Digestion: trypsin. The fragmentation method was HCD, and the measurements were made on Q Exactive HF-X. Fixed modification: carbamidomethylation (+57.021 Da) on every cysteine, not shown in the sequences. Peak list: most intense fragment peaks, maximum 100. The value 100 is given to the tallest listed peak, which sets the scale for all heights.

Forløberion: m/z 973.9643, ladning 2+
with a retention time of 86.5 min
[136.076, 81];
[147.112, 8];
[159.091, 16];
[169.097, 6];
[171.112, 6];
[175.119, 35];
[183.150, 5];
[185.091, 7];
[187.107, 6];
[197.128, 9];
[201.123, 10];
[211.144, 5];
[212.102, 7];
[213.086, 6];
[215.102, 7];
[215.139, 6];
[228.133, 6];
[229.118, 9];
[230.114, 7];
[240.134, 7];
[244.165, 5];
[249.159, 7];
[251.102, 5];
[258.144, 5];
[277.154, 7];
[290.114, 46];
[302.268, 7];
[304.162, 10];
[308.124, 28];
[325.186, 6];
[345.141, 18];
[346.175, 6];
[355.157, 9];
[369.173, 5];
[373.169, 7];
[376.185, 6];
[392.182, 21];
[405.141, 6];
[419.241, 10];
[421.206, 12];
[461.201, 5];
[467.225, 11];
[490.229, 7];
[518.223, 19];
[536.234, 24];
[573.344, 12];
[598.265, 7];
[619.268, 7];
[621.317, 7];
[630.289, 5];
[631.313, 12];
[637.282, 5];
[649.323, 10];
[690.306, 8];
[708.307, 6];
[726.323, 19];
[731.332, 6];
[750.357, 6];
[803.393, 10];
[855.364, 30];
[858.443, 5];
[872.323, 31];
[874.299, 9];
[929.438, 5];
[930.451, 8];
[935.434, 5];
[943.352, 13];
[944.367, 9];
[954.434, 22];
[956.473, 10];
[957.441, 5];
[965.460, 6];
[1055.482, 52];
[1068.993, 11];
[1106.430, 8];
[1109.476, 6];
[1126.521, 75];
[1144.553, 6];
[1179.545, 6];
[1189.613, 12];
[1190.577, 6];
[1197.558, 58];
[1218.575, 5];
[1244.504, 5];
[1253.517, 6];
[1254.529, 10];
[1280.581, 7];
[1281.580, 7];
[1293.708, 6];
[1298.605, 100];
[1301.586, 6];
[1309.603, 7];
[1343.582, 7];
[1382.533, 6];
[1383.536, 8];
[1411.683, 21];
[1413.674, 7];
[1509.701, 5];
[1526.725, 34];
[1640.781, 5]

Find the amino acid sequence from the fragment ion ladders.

For precursor m/z 973.9643 and charge 2+: neutral mass 1945.914 Da.

y ladder, starting at 19.018 for water plus a proton, read from the C-terminus:
y1 175.119: +156.101 = R
y2 304.162: +129.043 = E
y3 467.225: +163.063 = Y
y4 598.265: +131.040 = M
y5 726.323: +128.058 = Q
y6 855.364: +129.041 = E
y7 954.434: +99.070 = V
y8 1055.482: +101.048 = T
y9 1126.521: +71.039 = A
y10 1197.558: +71.037 = A
y11 1298.605: +101.047 = T
y12 1411.683: +113.078 = L/I
y13 1526.725: +115.042 = a mass that would fit D
How far from the last y ion to MH+? 420.20 = an unread stretch

b ladder as read from the N-terminus, with a proton (1.007) as the base:
b ion 308.124: +307.117 = possibly C(+57.02) + F (order not shown)
b ion 421.206: +113.082 = L/I
b ion 536.234: +115.028 = a mass that would fit D
b ion 649.323: +113.089 = L/I

That gives [gap 307.117]L[gap 115.028]LTAATVEQMYER; these steps do not settle the rest. L stands for leucine or isoleucine, which have the same mass.

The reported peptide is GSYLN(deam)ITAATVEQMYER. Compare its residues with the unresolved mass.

307.117 Da is GSY, whose residues add up to 307.117.
115.028 Da is N(deam), whose residues add up to 115.027.
The whole peptide comes to 1945.909 Da, against 1945.914 measured.

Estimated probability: 0.99
Assignments: y1 175.119 | y2 304.162 | y3 467.225 | y4 598.265 | y5 726.323 | y6 855.364 | y7 954.434 | y8 1055.482 | y9 1126.521 | y10 1197.558 | y11 1298.605 | y12 1411.683 | y13 1526.725 | b3 308.124 | b4 421.206 | b5 536.234 | b6 649.323 | y5-H2O 708.307 | y10-H2O 1179.545 | y11-H2O 1280.581 | y11-NH3 1281.580 | y13-NH3 1509.701 | b3-H2O 290.114 | b5-H2O 518.223 | b6-H2O 631.313 | b8-H2O 803.393 | int. IT-H2O 197.128 | int. TV 201.123 | int. IT 215.139 | int. LN(deam) 229.118 | int. YL-CO 249.159 | int. SY 251.102 | int. YL 277.154 | int. YLN(deam) 392.182 | Y immonium 136.076